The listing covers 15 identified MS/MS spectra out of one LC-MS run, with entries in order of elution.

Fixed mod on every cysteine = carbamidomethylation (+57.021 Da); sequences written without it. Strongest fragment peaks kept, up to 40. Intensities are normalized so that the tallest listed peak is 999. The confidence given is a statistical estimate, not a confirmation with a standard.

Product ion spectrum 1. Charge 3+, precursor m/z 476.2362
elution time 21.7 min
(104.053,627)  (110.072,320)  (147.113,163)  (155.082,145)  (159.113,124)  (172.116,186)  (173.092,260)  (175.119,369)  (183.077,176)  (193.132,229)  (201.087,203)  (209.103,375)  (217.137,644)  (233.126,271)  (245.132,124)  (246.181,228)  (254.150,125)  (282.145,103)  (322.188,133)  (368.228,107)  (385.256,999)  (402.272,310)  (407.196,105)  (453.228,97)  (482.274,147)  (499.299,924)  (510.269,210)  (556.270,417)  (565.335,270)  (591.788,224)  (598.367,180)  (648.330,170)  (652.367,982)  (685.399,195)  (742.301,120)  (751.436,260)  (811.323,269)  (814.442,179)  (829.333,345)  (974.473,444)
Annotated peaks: 175.119 [y1], 385.256 [y3], 193.132 [y3++], 499.299 [y4], 598.367 [y5], 685.399 [y6], 814.442 [y7], 974.473 [y8], 556.270 [y9++], 591.788 [y10++], 648.330 [y11++], 245.132 [b2], 453.228 [b4], 742.301 [b6], 829.333 [b7], 368.228 [y3-NH3], 482.274 [y4-NH3], 811.323 [b7-H2O], 217.137 [a2], 209.103 [internal-AH], 322.188 [internal-LAH], 104.053 [imm(M)], 110.072 [imm(H)]
Best candidate: MLAHCESVNPIR
ID confidence: very strong, 99%
Chemical formula: C59H99N19O18S2
Measured neutral mass: 1425.687 Da
Order not fixed by the main ion series: P10-I11
Probable co-eluting peptide: EAVSYGVVK [z=2] - 147.113 [y1], 201.087 [b2], 246.181 [y2], 402.272 [y4], 565.335 [y5], 652.367 [y6], 751.436 [y7]

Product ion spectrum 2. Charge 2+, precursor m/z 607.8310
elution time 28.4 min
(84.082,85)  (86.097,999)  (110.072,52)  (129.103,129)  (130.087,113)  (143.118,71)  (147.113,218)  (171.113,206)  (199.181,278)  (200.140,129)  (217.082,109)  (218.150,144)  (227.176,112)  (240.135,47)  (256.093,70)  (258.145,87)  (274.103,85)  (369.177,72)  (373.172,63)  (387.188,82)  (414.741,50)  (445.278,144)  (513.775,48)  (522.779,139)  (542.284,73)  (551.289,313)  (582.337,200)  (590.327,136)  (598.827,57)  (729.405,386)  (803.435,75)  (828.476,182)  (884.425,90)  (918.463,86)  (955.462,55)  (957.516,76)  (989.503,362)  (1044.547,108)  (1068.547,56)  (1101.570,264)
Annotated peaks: 147.113 [y1], 218.150 [y2], 445.278 [y4], 582.337 [y5], 729.405 [y6], 828.476 [y7], 414.741 [y7++], 957.516 [y8], 1044.547 [y9], 522.779 [y9++], 1101.570 [y10], 551.289 [y10++], 171.113 [b2], 258.145 [b3], 387.188 [b4], 884.425 [b8], 1068.547 [b10], 129.103 [y1-H2O], 130.087 [y1-NH3], 200.140 [y2-H2O], 513.775 [y9-H2O++], 542.284 [y10-H2O++], 240.135 [b3-H2O], 369.177 [b4-H2O], 143.118 [a2], 598.827 [precursor-H2O++], 217.082 [internal-SE], 256.093 [internal-GSE-H2O], 274.103 [internal-GSE], 373.172 [internal-GSEV], 84.082 [imm(K-NH3)], 86.097 [imm(L/I)], 110.072 [imm(H)]
Best candidate: IGSEVFHNLAK
ID confidence: very strong, 99%
Chemical formula: C55H87N15O16
Measured neutral mass: 1213.647 Da
Order not fixed by the main ion series: none

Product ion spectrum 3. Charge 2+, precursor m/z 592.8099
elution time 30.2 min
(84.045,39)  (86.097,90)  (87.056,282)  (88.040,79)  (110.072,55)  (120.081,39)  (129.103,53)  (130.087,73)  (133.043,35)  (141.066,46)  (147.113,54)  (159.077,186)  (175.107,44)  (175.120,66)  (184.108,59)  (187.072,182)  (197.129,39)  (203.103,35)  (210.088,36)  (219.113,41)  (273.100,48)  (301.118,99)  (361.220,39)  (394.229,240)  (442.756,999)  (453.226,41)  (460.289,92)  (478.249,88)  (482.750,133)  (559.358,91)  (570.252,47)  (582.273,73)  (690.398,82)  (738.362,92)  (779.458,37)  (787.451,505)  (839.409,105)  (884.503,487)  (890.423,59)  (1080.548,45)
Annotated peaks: 175.120 [y1], 361.220 [y3], 460.289 [y4], 559.358 [y5], 690.398 [y6], 787.451 [y7], 394.229 [y7++], 884.503 [y8], 442.756 [y8++], 187.072 [b2], 301.118 [b3], 88.040 [a1], 159.077 [a2], 87.056 [imm(N)]
Best candidate: DANPPMVVVSR
ID confidence: very strong, 99%
Chemical formula: C50H85N15O16S
Measured neutral mass: 1183.605 Da
Order not fixed by the main ion series: D1-A2, V9-S10

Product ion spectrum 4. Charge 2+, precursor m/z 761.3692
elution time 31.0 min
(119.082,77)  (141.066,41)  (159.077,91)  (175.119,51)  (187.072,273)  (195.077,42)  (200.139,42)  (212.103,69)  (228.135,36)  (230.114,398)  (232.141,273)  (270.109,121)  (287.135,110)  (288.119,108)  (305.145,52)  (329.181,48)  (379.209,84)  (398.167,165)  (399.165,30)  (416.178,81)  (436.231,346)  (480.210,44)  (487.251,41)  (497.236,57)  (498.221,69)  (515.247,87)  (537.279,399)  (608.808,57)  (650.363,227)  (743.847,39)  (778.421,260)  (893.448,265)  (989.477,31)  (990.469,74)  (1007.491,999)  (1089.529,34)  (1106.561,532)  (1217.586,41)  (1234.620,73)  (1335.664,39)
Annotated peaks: 175.119 [y1], 232.141 [y2], 379.209 [y3], 436.231 [y4], 537.279 [y5], 650.363 [y6], 778.421 [y7], 893.448 [y8], 1007.491 [y9], 1106.561 [y10], 1234.620 [y11], 1335.664 [y12], 187.072 [b2], 288.119 [b3], 416.178 [b4], 515.247 [b5], 989.477 [y9-H2O], 990.469 [y9-NH3], 1089.529 [y10-NH3], 1217.586 [y11-NH3], 608.808 [y11-H2O++], 270.109 [b3-H2O], 398.167 [b4-H2O], 497.236 [b5-H2O], 498.221 [b5-NH3], 159.077 [a2], 487.251 [a5], 200.139 [internal-QV-CO], 212.103 [internal-TQ-H2O], 228.135 [internal-QV], 230.114 [internal-TQ], 329.181 [internal-TQV], 399.165 [b4-H2O isotope]
Best candidate: GETQVNDQLTGFGR
ID confidence: very strong, 99%
Chemical formula: C63H100N20O24
Measured neutral mass: 1520.724 Da
Order not fixed by the main ion series: G1-E2

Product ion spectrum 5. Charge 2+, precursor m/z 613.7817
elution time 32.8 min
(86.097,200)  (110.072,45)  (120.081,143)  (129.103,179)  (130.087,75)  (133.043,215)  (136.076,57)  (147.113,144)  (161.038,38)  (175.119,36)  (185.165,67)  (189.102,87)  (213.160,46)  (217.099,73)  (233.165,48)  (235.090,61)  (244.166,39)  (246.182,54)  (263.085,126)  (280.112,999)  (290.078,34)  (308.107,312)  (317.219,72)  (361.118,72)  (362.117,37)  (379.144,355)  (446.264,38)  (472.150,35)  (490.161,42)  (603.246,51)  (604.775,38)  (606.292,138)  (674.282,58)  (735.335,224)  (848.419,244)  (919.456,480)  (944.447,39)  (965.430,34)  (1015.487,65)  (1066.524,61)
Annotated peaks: 147.113 [y1], 246.182 [y2], 317.219 [y3], 446.264 [y4], 606.292 [y5], 735.335 [y6], 848.419 [y7], 919.456 [y8], 1066.524 [y9], 308.107 [b2], 379.144 [b3], 129.103 [y1-H2O], 130.087 [y1-NH3], 133.043 [a1], 280.112 [a2], 604.775 [precursor-H2O++], 290.078 [internal-EC], 361.118 [internal-CEA], 490.161 [internal-ECEA], 86.097 [imm(L/I)], 120.081 [imm(F)], 362.117 [internal-CEA isotope]
Best candidate: CFALECEAVK
ID confidence: very strong, 99%
Chemical formula: C52H83N13O17S2
Measured neutral mass: 1225.549 Da
Order not fixed by the main ion series: none

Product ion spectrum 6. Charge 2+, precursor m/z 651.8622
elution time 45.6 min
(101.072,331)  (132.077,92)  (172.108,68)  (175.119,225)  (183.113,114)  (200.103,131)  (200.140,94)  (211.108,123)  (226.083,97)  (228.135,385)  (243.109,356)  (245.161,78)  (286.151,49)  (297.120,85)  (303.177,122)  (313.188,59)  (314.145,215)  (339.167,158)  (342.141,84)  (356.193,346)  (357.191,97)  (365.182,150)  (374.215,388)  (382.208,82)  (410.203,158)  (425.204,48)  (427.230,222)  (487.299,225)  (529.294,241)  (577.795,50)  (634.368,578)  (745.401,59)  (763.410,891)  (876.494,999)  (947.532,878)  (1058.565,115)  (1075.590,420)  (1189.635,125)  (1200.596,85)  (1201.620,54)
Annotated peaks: 175.119 [y1], 303.177 [y2], 374.215 [y3], 487.299 [y4], 634.368 [y5], 763.410 [y6], 382.208 [y6++], 876.494 [y7], 947.532 [y8], 1075.590 [y9], 1189.635 [y10], 228.135 [b2], 356.193 [b3], 427.230 [b4], 286.151 [y2-NH3], 357.191 [y3-NH3], 745.401 [y6-H2O], 1058.565 [y9-NH3], 529.294 [y9-H2O++], 211.108 [b2-NH3], 339.167 [b3-NH3], 410.203 [b4-NH3], 200.140 [a2], 172.108 [internal-QA-CO], 200.103 [internal-QA], 243.109 [internal-NQ], 313.188 [internal-QAL], 314.145 [internal-NQA], 101.072 [imm(Q)]
Best candidate: INQALEFIAQR
ID confidence: very strong, 99%
Chemical formula: C58H95N17O17
Measured neutral mass: 1301.710 Da
Order not fixed by the main ion series: none

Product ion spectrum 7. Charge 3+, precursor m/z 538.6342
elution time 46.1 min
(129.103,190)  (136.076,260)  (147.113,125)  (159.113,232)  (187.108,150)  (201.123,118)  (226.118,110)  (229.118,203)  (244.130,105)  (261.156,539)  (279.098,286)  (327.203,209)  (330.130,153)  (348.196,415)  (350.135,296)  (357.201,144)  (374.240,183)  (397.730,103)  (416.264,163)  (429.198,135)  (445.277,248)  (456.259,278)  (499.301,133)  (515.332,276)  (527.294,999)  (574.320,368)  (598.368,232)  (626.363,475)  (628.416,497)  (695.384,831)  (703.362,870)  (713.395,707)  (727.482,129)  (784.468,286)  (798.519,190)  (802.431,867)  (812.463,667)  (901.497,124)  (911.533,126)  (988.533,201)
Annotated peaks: 147.113 [y1], 261.156 [y2], 374.240 [y3], 445.277 [y4], 574.320 [y5], 703.362 [y6], 802.431 [y7], 901.497 [y8], 988.533 [y9], 456.259 [b4], 527.294 [b5], 626.363 [b6], 713.395 [b7], 357.201 [b7++], 812.463 [b8], 911.533 [b9], 129.103 [y1-H2O], 244.130 [y2-NH3], 695.384 [b7-H2O], 348.196 [b7-H2O++], 397.730 [b8-H2O++], 499.301 [a5], 598.368 [a6], 784.468 [a8], 159.113 [internal-VS-CO], 187.108 [internal-VS], 201.123 [internal-VE-CO], 229.118 [internal-VE], 330.130 [internal-EEA], 429.198 [internal-VEEA]
Best candidate: RGEIAVSVVEEAINK
ID confidence: very strong, 99%
Chemical formula: C69H120N20O24
Measured neutral mass: 1612.881 Da
Order not fixed by the main ion series: R1-I4
Probable co-eluting peptide: YDAVLVAIGR [z=2] - 279.098 [b2], 350.135 [b3], 416.264 [y4], 515.332 [y5], 628.416 [y6], 727.482 [y7], 798.519 [y8]

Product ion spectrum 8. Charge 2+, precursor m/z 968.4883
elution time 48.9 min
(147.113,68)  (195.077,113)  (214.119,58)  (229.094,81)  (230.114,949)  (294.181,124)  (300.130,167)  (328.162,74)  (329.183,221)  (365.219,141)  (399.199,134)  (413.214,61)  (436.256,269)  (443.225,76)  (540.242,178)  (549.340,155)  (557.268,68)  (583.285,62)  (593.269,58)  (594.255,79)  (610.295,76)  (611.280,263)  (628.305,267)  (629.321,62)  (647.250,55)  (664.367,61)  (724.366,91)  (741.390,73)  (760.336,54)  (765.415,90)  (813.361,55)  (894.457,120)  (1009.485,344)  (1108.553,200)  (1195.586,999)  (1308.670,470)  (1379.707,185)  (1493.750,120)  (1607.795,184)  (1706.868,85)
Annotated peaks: 147.113 [y1], 294.181 [y2], 365.219 [y3], 436.256 [y4], 549.340 [y5], 664.367 [y6], 765.415 [y7], 894.457 [y8], 1009.485 [y9], 1108.553 [y10], 1195.586 [y11], 1308.670 [y12], 1379.707 [y13], 1493.750 [y14], 1607.795 [y15], 1706.868 [y16], 230.114 [b2], 329.183 [b3], 443.225 [b4], 557.268 [b5], 628.305 [b6], 741.390 [b7], 540.242 [b5-NH3], 610.295 [b6-H2O], 611.280 [b6-NH3], 724.366 [b7-NH3], 214.119 [internal-VN], 229.094 [internal-NN], 300.130 [internal-NNA], 328.162 [internal-VNN], 399.199 [internal-VNNA], 413.214 [internal-NNAI]
Best candidate: TQVNNAISVDETDIAAFK
ID confidence: very strong, 99%
Chemical formula: C83H134N22O31
Measured neutral mass: 1934.962 Da
Order not fixed by the main ion series: T1-Q2

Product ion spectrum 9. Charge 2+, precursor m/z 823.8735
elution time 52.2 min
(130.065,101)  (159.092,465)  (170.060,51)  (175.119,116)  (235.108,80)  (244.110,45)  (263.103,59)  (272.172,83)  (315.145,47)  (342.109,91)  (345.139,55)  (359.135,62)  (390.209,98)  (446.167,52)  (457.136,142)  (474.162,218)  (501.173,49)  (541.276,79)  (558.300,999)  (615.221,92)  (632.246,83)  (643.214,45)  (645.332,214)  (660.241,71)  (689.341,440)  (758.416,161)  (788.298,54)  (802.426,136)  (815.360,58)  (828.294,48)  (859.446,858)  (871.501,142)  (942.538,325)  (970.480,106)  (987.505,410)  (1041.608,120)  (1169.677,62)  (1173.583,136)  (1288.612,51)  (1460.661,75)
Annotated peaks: 175.119 [y1], 390.209 [y3], 558.300 [y5], 689.341 [y6], 802.426 [y7], 859.446 [y8], 987.505 [y9], 1173.583 [y10], 1288.612 [y11], 1460.661 [y13], 244.110 [b2], 359.135 [b3], 474.162 [b4], 660.241 [b5], 788.298 [b6], 541.276 [y5-NH3], 970.480 [y9-NH3], 828.294 [b7-NH3], 446.167 [a4], 632.246 [a5], 815.360 [precursor-NH3++], 315.145 [internal-WQ], 159.092 [imm(W)]
Best candidate: WGDDWQGLMPASQR
ID confidence: very strong, 99%
Chemical formula: C72H103N21O22S
Measured neutral mass: 1645.732 Da
Order not fixed by the main ion series: P10-A11, S12-Q13

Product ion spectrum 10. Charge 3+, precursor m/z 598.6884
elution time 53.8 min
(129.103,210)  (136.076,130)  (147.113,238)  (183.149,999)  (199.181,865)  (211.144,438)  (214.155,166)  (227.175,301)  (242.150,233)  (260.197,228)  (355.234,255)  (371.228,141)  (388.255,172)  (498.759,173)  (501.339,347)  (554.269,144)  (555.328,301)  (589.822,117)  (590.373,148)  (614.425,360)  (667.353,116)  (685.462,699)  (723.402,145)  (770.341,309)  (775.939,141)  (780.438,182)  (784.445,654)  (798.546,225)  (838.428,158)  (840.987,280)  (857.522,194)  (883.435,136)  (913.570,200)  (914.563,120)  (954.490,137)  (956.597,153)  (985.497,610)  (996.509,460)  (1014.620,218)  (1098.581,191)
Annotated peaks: 147.113 [y1], 260.197 [y2], 388.255 [y3], 501.339 [y4], 614.425 [y5], 685.462 [y6], 798.546 [y7], 913.570 [y8], 1014.620 [y9], 784.445 [y14++], 840.987 [y15++], 227.175 [b2], 555.328 [b5], 780.438 [b7], 996.509 [b9], 498.759 [b9++], 129.103 [y1-H2O], 371.228 [y3-NH3], 775.939 [y14-NH3++], 199.181 [a2], 214.155 [internal-LQ-CO], 242.150 [internal-LQ], 355.234 [internal-LLQ], 914.563 [y8 isotope]
Best candidate: LLGRDPQTDIALLQLK
ID confidence: very strong, 99%
Chemical formula: C80H140N22O24
Measured neutral mass: 1793.043 Da
Order not fixed by the main ion series: G3-D5, P6-Q7

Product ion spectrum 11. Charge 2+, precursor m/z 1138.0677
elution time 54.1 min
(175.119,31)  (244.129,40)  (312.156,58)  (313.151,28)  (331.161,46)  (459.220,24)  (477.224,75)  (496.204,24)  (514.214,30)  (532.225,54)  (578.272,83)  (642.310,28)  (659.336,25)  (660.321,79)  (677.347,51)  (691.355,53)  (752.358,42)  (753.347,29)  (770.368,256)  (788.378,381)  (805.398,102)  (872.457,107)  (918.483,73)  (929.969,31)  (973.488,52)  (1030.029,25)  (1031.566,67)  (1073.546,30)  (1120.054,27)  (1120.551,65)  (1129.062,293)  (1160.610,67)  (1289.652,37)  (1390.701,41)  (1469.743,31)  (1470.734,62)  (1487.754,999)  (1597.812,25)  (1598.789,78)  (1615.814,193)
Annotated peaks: 175.119 [y1], 477.224 [y4], 578.272 [y5], 691.355 [y6], 805.398 [y7], 918.483 [y8], 1031.566 [y9], 1160.610 [y10], 1289.652 [y11], 1390.701 [y12], 1487.754 [y13], 1615.814 [y14], 872.457 [y15++], 929.969 [y16++], 973.488 [y17++], 1030.029 [y18++], 1073.546 [y19++], 532.225 [b5], 660.321 [b6], 788.378 [b7], 1470.734 [b13], 459.220 [y4-H2O], 1469.743 [y13-H2O], 1597.812 [y14-H2O], 1598.789 [y14-NH3], 312.156 [b3-H2O], 514.214 [b5-H2O], 642.310 [b6-H2O], 770.368 [b7-H2O], 1129.062 [precursor-H2O++], 244.129 [internal-DK], 313.151 [internal-SDK-H2O], 331.161 [internal-SDK]
Best candidate: ESLSDKQPTEELLNLTGMNR
ID confidence: very strong, 99%
Chemical formula: C94H159N27O36S
Measured neutral mass: 2274.121 Da
Order not fixed by the main ion series: G17-N19

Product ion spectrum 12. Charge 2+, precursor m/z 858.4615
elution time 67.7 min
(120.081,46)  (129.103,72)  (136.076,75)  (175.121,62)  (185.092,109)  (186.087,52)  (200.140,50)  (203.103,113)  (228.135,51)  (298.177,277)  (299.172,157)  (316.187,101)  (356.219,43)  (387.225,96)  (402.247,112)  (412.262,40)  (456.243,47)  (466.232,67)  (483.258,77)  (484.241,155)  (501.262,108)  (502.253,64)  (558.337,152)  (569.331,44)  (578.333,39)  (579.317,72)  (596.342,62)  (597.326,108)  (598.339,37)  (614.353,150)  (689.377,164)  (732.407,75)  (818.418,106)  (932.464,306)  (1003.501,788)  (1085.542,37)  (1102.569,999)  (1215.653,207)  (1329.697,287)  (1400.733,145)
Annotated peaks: 175.121 [y1], 402.247 [y3], 558.337 [y5], 689.377 [y6], 818.418 [y7], 932.464 [y8], 1003.501 [y9], 502.253 [y9++], 1102.569 [y10], 1215.653 [y11], 1329.697 [y12], 1400.733 [y13], 203.103 [b2], 316.187 [b3], 387.225 [b4], 614.353 [b6], 1085.542 [y10-NH3], 185.092 [b2-H2O], 298.177 [b3-H2O], 483.258 [b5-H2O], 484.241 [b5-NH3], 596.342 [b6-H2O], 597.326 [b6-NH3], 186.087 [internal-AN], 200.140 [internal-NI-CO], 228.135 [internal-NI], 299.172 [internal-LAN], 412.262 [internal-LANI], 598.339 [b6-NH3 isotope]
Best candidate: TTLANIVANEMGVNLR
ID confidence: very strong, 99%
Chemical formula: C72H126N22O24S
Measured neutral mass: 1714.908 Da
Order not fixed by the main ion series: G12-V13, N14-L15

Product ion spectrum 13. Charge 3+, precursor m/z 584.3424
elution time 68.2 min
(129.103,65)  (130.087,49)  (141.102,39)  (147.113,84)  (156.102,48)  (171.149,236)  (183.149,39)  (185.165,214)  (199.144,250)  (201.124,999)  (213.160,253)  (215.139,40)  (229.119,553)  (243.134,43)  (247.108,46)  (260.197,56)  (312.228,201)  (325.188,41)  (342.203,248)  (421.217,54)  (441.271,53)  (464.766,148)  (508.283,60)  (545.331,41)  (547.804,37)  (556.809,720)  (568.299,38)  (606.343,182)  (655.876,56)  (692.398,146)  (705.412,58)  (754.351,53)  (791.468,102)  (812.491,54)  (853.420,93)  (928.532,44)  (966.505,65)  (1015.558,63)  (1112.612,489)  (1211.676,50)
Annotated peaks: 147.113 [y1], 260.197 [y2], 545.331 [y5], 692.398 [y6], 791.468 [y7], 928.532 [y8], 464.766 [y8++], 1015.558 [y9], 508.283 [y9++], 1112.612 [y10], 556.809 [y10++], 1211.676 [y11], 606.343 [y11++], 655.876 [y12++], 705.412 [y13++], 229.119 [b2], 342.203 [b3], 441.271 [b4], 129.103 [y1-H2O], 130.087 [y1-NH3], 547.804 [y10-H2O++], 201.124 [a2], 171.149 [internal-VV-CO], 185.165 [internal-LV-CO], 199.144 [internal-VV], 213.160 [internal-LV], 312.228 [internal-LVV], 421.217 [internal-VPSH]
Best candidate: DILVVVPSHVFGEVLK
ID confidence: very strong, 99%
Chemical formula: C83H135N19O22
Measured neutral mass: 1750.005 Da
Order not fixed by the main ion series: D1-I2, G12-V14

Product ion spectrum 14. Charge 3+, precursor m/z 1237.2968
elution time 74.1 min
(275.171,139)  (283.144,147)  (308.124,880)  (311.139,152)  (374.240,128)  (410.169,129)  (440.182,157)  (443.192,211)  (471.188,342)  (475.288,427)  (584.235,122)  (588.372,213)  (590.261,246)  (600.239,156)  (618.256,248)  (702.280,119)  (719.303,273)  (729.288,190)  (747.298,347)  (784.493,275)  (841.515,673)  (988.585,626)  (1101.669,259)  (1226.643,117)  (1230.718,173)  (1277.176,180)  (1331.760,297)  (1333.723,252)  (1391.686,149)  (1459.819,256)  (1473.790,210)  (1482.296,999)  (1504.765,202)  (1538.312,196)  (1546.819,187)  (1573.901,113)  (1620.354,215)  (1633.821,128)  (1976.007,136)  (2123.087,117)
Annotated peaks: 275.171 [y2], 374.240 [y3], 475.288 [y4], 588.372 [y5], 784.493 [y7], 841.515 [y8], 988.585 [y9], 1101.669 [y10], 1230.718 [y11], 1331.760 [y12], 1459.819 [y13], 1226.643 [y22++], 1277.176 [y23++], 1482.296 [y27++], 1546.819 [y28++], 1620.354 [y29++], 308.124 [b3], 471.188 [b4], 618.256 [b5], 747.298 [b6], 1473.790 [y27-NH3++], 1538.312 [y28-NH3++], 600.239 [b5-H2O], 729.288 [b6-H2O], 443.192 [a4], 590.261 [a5], 719.303 [a6], 283.144 [internal-YF-CO], 311.139 [internal-YF], 440.182 [internal-YFE]
Best candidate: SGYYFEPTVITGLEQHDEAIQTEIFGPVITVQK
ID confidence: very strong, 99%
Chemical formula: C170H257N39O54
Measured neutral mass: 3708.869 Da
Order not fixed by the main ion series: S1-Y3, P7-I10, G12-I20, P27-V28, Q32-K33

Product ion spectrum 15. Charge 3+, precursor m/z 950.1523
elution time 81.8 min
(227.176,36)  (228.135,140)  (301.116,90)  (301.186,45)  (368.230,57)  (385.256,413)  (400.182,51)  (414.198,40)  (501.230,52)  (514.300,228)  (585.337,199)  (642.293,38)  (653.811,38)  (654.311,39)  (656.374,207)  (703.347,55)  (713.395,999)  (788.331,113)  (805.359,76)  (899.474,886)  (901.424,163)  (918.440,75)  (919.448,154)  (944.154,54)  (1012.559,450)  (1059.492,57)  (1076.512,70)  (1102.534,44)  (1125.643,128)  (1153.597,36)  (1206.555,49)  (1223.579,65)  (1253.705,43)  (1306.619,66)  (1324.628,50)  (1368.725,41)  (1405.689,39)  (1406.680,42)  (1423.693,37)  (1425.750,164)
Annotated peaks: 385.256 [y3], 514.300 [y4], 585.337 [y5], 656.374 [y6], 713.395 [y7], 899.474 [y8], 1012.559 [y9], 1125.643 [y10], 1253.705 [y11], 1368.725 [y12], 1425.750 [y13], 228.135 [b2], 642.293 [b6], 805.359 [b7], 918.440 [b8], 1076.512 [b10], 1223.579 [b11], 1324.628 [b12], 1423.693 [b13], 368.230 [y3-NH3], 788.331 [b7-NH3], 1059.492 [b10-NH3], 1206.555 [b11-NH3], 1306.619 [b12-H2O], 1405.689 [b13-H2O], 1406.680 [b13-NH3], 944.154 [precursor-H2O+++], 227.176 [internal-LL], 301.116 [internal-GDQ], 400.182 [internal-VGDQ], 414.198 [internal-GDQL]
Best candidate: LNMGPEYLSAFTVGDQLLWGAAEPLR
ID confidence: very strong, 99%
Chemical formula: C130H198N32O38S
Measured neutral mass: 2847.435 Da
Order not fixed by the main ion series: L1-N2, M3-E6, S9-A10, P24-R26

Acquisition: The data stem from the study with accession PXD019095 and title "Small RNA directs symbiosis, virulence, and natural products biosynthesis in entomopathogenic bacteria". Taxonomy: Photorhabdus laumondii. Enzyme used for proteolysis: trypsin. The peptides were measured on Q Exactive.